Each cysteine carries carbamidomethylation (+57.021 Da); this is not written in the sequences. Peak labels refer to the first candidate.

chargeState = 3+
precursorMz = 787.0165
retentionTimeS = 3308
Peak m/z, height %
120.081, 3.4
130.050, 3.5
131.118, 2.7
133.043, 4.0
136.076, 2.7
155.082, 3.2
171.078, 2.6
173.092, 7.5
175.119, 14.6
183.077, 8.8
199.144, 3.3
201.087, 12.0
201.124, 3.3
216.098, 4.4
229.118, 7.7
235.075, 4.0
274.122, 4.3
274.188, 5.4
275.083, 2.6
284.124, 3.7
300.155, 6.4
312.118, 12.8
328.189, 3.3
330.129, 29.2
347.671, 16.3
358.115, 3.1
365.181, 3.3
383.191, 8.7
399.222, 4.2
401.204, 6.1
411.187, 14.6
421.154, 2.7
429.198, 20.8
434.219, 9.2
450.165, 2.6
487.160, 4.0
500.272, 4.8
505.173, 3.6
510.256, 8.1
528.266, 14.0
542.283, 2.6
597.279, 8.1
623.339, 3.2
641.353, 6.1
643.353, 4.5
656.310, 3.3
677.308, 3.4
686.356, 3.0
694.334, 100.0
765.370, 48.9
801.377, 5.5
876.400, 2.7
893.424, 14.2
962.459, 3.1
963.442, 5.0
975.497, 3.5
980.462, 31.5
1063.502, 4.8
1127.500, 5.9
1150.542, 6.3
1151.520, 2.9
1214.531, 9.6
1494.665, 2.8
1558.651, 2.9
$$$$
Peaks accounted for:
m/z 175.12: y1 +R
m/z 274.19: y2 +V
m/z 434.22: y3 +C
m/z 597.28: y4 +Y
m/z 694.33: y5 +P
m/z 347.67: y5²⁺
m/z 765.37: y6 +A
m/z 383.19: y6²⁺
m/z 893.42: y7 +Q
m/z 980.46: y8 +S
m/z 1127.50: y9 +M[+15.9949]
m/z 1214.53: y10 +S
m/z 1558.65: y14
m/z 201.09: b2 +EA
m/z 330.13: b3 +E
m/z 429.20: b4 +V
m/z 528.27: b5 +V
m/z 641.35: b6 +L
m/z 801.38: b7 +C
m/z 677.31: y5-NH3
m/z 876.40: y7-NH3
m/z 962.46: y8-H2O
m/z 963.44: y8-NH3
m/z 1063.50: y9-CH4SO
m/z 1494.67: y14-CH4SO
m/z 183.08: b2-H2O
m/z 312.12: b3-H2O
m/z 411.19: b4-H2O
m/z 510.26: b5-H2O
m/z 623.34: b6-H2O
m/z 173.09: a2
m/z 401.20: a4
m/z 500.27: a5
m/z 199.14: int(VV)
m/z 201.12: int(EV-CO)
m/z 216.10: int(SQ)
m/z 229.12: int(EV)
m/z 235.08: int(SM[+15.9949])
m/z 274.12: int(LC)
m/z 275.08: int(CGG)
m/z 300.16: int(AEV)
m/z 328.19: int(EVV)
m/z 399.22: int(AEVV)
m/z 421.15: int(PYC)
m/z 450.17: int(SM[+15.9949]SQ)
m/z 133.04: imm C(cam)
m/z 136.08: imm Y
Rank 1: EAEVVLCGGTESM[+15.9949]SQAPYCVR, 99%
Modified residues: oxidation on M13
Calculated mass: 2358.0290 Da
Mass error: -0.6 ppm
Source protein: 3-ketoacyl-CoA thiolase, mitochondrial (ACAA2, P42765)
Protein positions: 110-130
Taxon: Homo sapiens
Order not fixed by the main ion series: E1-A2, G8-E11

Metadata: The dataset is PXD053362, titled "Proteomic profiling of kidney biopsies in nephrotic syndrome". Sample from Homo sapiens. Sample conditions: material: laser-microdissected kidney biopsy tissue (FFPE); clinical group: idiopathic nephrotic syndrome. Enzyme: trypsin. The spectra come from Orbitrap Exploris 480, and fragmentation was by HCD.